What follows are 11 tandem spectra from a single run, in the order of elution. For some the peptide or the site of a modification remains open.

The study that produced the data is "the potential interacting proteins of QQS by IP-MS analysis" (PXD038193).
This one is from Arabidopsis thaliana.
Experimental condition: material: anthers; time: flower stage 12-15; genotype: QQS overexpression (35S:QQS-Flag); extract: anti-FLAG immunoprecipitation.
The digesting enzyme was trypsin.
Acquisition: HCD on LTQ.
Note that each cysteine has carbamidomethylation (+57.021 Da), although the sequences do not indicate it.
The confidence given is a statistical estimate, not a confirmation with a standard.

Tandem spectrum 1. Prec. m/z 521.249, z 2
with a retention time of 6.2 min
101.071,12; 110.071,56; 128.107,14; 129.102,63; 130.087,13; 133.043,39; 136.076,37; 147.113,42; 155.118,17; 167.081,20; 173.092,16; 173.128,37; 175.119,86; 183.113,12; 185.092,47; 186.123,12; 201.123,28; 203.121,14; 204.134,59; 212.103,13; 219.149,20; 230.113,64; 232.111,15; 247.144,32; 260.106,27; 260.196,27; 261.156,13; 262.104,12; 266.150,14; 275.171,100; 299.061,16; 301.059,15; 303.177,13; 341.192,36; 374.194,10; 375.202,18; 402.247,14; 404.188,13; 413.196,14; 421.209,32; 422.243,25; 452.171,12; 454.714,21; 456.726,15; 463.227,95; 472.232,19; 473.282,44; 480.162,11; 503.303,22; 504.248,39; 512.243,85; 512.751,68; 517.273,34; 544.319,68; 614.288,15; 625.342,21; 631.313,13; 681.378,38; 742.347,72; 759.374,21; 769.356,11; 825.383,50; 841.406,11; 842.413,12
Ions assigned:
m/z 175.119: y_1
m/z 512.243: prec-H2O++
m/z 544.319: y_5
m/z 110.071: Imm-H
m/z 473.282: y_4
m/z 133.043: Imm-C(cam)
m/z 681.378: y_6
m/z 341.192: y_6++
m/z 421.209: y_7++
m/z 173.092: a_2
m/z 456.726: y_8++
m/z 402.247: y_3
m/z 303.177: y_2
m/z 842.413: y_7 isotope
m/z 101.071: Imm-Q
m/z 480.162: b_4-H2O
m/z 841.406: y_7
Best candidate: EACHAAVQR
Confidence: 0.99
Modified residues: only the fixed ones
Calculated mass: 1040.4822 Da
Matched intensity: 30%
Bonds covered: 8 of 8
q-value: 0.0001

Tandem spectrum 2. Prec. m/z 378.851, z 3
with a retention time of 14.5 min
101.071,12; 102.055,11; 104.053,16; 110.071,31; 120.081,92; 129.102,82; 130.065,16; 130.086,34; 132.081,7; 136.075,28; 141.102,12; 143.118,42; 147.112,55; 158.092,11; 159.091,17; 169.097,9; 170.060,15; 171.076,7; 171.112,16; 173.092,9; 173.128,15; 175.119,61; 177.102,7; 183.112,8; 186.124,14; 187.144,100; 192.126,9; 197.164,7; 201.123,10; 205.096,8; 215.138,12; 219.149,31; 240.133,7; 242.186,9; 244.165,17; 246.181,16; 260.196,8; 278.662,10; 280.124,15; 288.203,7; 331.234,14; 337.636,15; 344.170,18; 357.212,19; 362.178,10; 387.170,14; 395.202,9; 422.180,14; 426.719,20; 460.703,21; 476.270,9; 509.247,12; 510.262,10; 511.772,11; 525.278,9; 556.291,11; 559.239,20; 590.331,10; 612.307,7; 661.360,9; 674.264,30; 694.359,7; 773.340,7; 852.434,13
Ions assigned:
m/z 187.144: a_2
m/z 120.081: Imm-F
m/z 175.119: y_1
m/z 110.071: Imm-H
m/z 674.264: y_5
m/z 460.703: y_7++
m/z 559.239: y_4
m/z 280.124: y_4++
m/z 337.636: y_5++
m/z 387.170: y_6++
m/z 422.180: y_3
m/z 215.138: b_2
m/z 158.092: y_1-NH3
m/z 773.340: y_6
Best candidate: TLFVDHSCR
Confidence: 0.99
Modified residues: only the fixed ones
Calculated mass: 1133.5288 Da
Matched intensity: 37%
Bonds covered: 6 of 8
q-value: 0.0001

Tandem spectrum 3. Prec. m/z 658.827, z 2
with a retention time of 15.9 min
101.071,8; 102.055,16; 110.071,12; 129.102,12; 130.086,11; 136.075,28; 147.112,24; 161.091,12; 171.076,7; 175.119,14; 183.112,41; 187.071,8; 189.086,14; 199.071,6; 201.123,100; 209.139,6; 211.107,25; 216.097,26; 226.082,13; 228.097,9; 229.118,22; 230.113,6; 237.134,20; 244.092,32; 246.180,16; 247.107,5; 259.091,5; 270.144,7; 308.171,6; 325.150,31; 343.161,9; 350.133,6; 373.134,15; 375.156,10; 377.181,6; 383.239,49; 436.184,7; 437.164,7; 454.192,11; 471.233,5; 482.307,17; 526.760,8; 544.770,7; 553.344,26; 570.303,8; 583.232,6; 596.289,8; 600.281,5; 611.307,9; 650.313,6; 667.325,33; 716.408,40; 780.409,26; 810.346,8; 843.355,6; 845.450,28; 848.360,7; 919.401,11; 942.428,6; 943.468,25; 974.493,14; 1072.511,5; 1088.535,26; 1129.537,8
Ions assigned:
m/z 201.123: a_2
m/z 383.239: y_3
m/z 716.408: y_6
m/z 244.092: internal NE
m/z 325.150: b_3-H2O
m/z 136.075: Imm-Y
m/z 845.450: y_7
m/z 553.344: y_5
m/z 1088.535: y_9
m/z 216.097: internal NE-CO
m/z 211.107: b_2-H2O
m/z 147.112: y_1
m/z 229.118: b_2
m/z 237.134: internal VH
m/z 482.307: y_4
m/z 102.055: a_1
m/z 246.180: y_2
m/z 373.134: internal NEE
m/z 974.493: y_8
m/z 226.082: internal NE-H2O
m/z 110.071: Imm-H
m/z 129.102: y_1-H2O
m/z 454.192: b_4-H2O
m/z 130.086: y_1-NH3
m/z 343.161: b_3
m/z 544.770: y_9++
m/z 308.171: internal AVH
m/z 583.232: b_5-H2O
m/z 650.313: prec-NH3++
m/z 209.139: internal VH-CO
m/z 259.091: internal EE
m/z 471.233: internal YAVH
Best candidate: EVNEEYAVHVK
Confidence: 0.99
Modified residues: none
Calculated mass: 1315.6408 Da
Matched intensity: 66%
Bonds covered: 9 of 10
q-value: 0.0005

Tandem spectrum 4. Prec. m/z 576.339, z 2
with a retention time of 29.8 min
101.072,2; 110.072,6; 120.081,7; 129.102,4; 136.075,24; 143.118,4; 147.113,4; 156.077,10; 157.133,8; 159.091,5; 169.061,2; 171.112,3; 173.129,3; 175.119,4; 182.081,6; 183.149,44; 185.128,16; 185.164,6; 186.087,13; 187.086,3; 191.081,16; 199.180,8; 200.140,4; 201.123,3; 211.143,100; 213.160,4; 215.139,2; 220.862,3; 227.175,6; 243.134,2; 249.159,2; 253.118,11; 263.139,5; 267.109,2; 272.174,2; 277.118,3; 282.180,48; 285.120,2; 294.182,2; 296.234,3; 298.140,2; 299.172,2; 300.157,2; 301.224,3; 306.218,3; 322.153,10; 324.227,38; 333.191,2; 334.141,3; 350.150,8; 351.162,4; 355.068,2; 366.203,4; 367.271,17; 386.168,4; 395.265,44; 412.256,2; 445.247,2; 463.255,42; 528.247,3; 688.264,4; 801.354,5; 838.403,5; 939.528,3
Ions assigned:
m/z 185.164: a_2
m/z 110.072: Imm-H
m/z 213.160: b_2
m/z 129.102: y_1-H2O
m/z 147.113: y_1
m/z 939.528: y_8
Best candidate: VLEILSHVNK
Confidence: 0.35

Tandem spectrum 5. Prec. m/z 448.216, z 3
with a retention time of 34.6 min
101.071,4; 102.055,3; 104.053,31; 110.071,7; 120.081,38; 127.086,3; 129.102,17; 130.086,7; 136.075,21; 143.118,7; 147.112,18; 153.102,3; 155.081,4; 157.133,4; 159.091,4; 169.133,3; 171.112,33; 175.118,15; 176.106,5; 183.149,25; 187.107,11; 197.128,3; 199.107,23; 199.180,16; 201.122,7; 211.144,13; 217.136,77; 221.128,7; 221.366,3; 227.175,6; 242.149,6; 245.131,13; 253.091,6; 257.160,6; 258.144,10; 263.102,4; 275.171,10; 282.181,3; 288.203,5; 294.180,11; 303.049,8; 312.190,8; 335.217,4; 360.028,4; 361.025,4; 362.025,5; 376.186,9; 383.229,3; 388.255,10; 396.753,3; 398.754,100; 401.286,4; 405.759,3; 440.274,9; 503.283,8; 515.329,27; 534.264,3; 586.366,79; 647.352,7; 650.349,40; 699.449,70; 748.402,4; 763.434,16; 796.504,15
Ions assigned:
m/z 120.081: Imm-F
m/z 136.075: Imm-Y
m/z 147.112: y_1
m/z 129.102: y_1-H2O
m/z 294.180: y_2
m/z 201.122: a_2
m/z 110.071: Imm-H
m/z 130.086: y_1-NH3
m/z 102.055: Imm-E
Best candidate: IDHEYDYLFK
Confidence: 0.60

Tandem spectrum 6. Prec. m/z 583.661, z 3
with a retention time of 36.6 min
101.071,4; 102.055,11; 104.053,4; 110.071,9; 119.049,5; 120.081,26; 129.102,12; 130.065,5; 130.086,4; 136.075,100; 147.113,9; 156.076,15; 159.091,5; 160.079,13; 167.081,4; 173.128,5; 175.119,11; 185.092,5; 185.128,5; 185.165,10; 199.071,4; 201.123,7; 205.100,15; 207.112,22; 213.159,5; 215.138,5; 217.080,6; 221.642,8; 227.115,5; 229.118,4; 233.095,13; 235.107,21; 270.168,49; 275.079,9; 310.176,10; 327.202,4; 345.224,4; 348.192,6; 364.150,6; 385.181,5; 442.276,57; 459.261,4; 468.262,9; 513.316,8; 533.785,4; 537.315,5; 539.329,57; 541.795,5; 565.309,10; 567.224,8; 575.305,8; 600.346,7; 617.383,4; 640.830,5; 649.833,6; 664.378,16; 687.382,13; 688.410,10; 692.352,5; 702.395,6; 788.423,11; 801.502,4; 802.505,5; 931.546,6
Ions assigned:
m/z 442.276: y_4
m/z 664.378: b_7
m/z 687.382: y_7
m/z 788.423: y_8
m/z 175.119: y_1
m/z 565.309: b_6
m/z 110.071: Imm-H
m/z 221.642: y_4++
m/z 513.316: y_5
m/z 600.346: y_6
m/z 537.315: a_6
Best candidate: VAHGSLVPSLTSSAGPLR
Confidence: 0.90
Modified residues: none
Calculated mass: 1747.9581 Da
Matched intensity: 21%
Bonds covered: 8 of 17
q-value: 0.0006

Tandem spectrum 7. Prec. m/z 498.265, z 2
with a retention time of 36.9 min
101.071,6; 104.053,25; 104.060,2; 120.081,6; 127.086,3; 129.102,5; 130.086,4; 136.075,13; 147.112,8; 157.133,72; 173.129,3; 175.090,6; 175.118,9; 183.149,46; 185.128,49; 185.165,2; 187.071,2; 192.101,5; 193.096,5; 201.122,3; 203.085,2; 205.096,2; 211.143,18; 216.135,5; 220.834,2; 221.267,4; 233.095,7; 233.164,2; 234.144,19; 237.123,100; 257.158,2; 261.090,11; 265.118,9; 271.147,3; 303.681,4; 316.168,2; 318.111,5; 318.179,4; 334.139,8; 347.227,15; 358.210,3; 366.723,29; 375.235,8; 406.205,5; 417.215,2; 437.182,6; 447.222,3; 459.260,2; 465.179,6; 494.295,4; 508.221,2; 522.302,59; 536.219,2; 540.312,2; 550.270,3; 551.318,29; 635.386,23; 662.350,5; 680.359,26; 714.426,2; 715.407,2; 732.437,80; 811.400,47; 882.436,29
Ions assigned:
m/z 157.133: a_2
m/z 185.128: b_2
m/z 811.400: y_7
m/z 551.318: y_5
m/z 882.436: y_8
m/z 680.359: y_6
m/z 104.053: Imm-M
m/z 234.144: y_2
m/z 347.227: y_3
m/z 334.139: internal EGF
m/z 147.112: y_1
m/z 465.179: internal MEGF
m/z 120.081: Imm-F
m/z 129.102: y_1-H2O
m/z 662.350: y_6-H2O
m/z 318.111: internal MEG
m/z 406.205: y_7++
m/z 216.135: y_2-H2O
m/z 130.086: y_1-NH3
m/z 318.179: internal GFL
m/z 494.295: y_4
m/z 447.222: internal EGFL
m/z 316.168: b_3
Best candidate: LAMEGFLSK
Confidence: 0.99
Modified residues: none
Calculated mass: 994.5158 Da
Matched intensity: 43%
Bonds covered: 8 of 8
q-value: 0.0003

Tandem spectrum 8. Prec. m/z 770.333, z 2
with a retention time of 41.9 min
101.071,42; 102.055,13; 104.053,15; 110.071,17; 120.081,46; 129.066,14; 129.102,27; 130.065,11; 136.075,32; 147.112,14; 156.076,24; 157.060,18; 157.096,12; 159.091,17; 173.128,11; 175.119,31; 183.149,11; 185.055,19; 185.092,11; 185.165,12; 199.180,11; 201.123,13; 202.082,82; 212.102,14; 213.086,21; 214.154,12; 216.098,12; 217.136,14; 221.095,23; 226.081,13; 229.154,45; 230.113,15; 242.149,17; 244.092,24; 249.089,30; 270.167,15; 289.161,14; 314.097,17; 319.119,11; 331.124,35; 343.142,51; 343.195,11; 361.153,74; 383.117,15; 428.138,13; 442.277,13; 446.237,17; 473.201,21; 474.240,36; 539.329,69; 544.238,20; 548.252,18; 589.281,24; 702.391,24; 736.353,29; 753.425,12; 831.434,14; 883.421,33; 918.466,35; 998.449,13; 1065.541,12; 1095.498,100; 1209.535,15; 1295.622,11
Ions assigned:
m/z 1095.498: y_8
m/z 202.082: b_2
m/z 120.081: Imm-F
m/z 331.124: b_3
m/z 883.421: y_6
m/z 175.119: y_1
m/z 736.353: y_5
m/z 589.281: y_4
m/z 185.055: b_2-NH3
m/z 548.252: y_8++
m/z 314.097: b_3-NH3
m/z 159.091: Imm-W
m/z 1209.535: y_9
m/z 289.161: y_2
m/z 998.449: y_7
m/z 102.055: Imm-E
m/z 428.138: b_4-NH3
Best candidate: SNENPDFFNWNR
Confidence: 0.99
Modified residues: none
Calculated mass: 1538.6539 Da
Matched intensity: 34%
Bonds covered: 9 of 11
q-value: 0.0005

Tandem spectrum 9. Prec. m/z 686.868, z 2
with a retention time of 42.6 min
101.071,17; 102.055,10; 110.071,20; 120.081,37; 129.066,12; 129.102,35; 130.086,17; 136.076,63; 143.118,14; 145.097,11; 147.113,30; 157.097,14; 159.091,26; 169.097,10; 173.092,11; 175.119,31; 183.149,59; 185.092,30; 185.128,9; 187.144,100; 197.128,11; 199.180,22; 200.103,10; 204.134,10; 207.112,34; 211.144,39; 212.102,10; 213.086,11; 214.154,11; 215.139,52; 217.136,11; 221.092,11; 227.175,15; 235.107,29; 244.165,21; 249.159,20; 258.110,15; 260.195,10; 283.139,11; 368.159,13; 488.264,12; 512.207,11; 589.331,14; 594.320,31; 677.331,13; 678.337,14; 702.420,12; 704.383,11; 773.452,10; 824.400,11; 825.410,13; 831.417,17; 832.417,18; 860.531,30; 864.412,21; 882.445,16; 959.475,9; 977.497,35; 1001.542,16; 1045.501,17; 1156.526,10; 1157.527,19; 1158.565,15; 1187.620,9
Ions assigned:
m/z 129.102: y_1-H2O
m/z 977.497: y_8
m/z 594.320: y_10++
m/z 147.113: y_1
m/z 864.412: y_7
m/z 130.086: y_1-NH3
m/z 283.139: b_4
m/z 704.383: y_6
m/z 102.055: Imm-E
m/z 1187.620: y_10
Best candidate: GGAPILCIEDVTK
Confidence: 0.90
Runners-up: TLLYGGIYGYPR [0.05]
Another sequence also explains some of the peaks.
Modified residues: only the fixed ones
Calculated mass: 1371.7068 Da
Matched intensity: 16%
Bonds covered: 6 of 12
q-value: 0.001

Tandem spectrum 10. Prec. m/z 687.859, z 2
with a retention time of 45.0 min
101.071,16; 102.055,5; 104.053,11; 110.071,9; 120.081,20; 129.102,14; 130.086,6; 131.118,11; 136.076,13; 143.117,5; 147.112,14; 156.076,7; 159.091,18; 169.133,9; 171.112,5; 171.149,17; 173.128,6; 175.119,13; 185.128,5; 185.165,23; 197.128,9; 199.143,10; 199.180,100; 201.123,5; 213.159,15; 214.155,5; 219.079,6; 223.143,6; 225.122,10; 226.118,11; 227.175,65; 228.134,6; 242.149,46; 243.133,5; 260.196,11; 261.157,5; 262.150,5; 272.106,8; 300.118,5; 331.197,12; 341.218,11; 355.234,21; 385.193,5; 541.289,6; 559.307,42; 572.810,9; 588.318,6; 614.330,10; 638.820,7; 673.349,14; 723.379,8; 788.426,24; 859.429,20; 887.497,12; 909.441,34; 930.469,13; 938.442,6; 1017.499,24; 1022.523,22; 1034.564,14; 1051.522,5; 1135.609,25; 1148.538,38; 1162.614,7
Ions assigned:
m/z 199.180: a_2
m/z 227.175: b_2
m/z 559.307: y_5
m/z 1148.538: y_10
m/z 1017.499: y_9
m/z 859.429: y_7
m/z 159.091: Imm-W
m/z 673.349: y_6
m/z 147.112: y_1
m/z 129.102: y_1-H2O
m/z 930.469: y_8
m/z 260.196: y_2
m/z 104.053: Imm-M
m/z 130.086: y_1-NH3
m/z 300.118: internal PSD
Best candidate: IIMSAWNPSDLK
Confidence: 0.99
Modified residues: none
Calculated mass: 1373.7013 Da
Matched intensity: 41%
Bonds covered: 8 of 11
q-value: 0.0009
Apparently also in the isolation window: LVQFVTGIDNIR, 2+, precursor 687.89. Ions: y_1 175.119, b_2 213.159, b_3 341.218, y_7 788.426, y_8 887.497, y_9 1034.564, y_10 1162.614

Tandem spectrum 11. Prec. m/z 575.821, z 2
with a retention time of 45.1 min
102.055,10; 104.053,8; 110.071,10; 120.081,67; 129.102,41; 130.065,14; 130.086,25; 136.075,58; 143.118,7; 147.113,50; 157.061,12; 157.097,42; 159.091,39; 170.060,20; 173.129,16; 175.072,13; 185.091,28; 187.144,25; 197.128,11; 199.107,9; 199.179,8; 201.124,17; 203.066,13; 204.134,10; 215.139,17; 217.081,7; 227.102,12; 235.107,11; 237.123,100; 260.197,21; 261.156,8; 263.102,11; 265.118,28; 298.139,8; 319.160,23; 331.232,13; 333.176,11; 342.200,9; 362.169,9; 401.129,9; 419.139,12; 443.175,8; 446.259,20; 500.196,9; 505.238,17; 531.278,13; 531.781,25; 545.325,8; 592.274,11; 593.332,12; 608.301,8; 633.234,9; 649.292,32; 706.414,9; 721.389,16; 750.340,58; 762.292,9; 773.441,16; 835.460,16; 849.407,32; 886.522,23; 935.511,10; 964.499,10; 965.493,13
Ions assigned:
m/z 237.123: a_2
m/z 136.075: Imm-Y
m/z 147.113: y_1
m/z 129.102: y_1-H2O
m/z 265.118: b_2
m/z 130.086: y_1-NH3
m/z 886.522: y_8
m/z 446.259: y_4
m/z 773.441: y_7
m/z 333.176: y_3
m/z 102.055: Imm-E
m/z 204.134: y_2
m/z 342.200: internal LDL
m/z 545.325: y_5
Best candidate: TYLDLVIEGK
Confidence: 0.99
Modified residues: none
Calculated mass: 1149.6281 Da
Matched intensity: 33%
Bonds covered: 7 of 9
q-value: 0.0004
Apparently also in the isolation window: SDDTVDFVVTGSWGDK, 3+, precursor 576.60. Ions: b_2 203.066, y_3 319.160, b_4 419.139, y_4 505.238, y_5 592.274, b_6 633.234, y_6 649.292, y_7 750.340, y_8 849.407